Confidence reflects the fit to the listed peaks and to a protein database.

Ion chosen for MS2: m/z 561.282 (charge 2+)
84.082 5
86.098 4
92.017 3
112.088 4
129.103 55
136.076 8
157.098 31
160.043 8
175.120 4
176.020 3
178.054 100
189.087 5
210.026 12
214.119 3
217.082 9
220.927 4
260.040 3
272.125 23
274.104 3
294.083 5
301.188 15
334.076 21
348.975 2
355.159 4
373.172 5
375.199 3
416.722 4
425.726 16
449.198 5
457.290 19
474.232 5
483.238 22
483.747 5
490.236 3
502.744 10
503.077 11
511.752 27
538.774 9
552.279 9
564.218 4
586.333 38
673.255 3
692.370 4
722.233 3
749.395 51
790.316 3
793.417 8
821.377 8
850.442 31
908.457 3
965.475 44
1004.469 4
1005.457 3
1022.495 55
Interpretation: not identified
Measured neutral mass: 1120.549 Da

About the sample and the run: Taxon: Homo sapiens. Proteins were subjected to digestion with trypsin. The spectra were recorded with HCD fragmentation.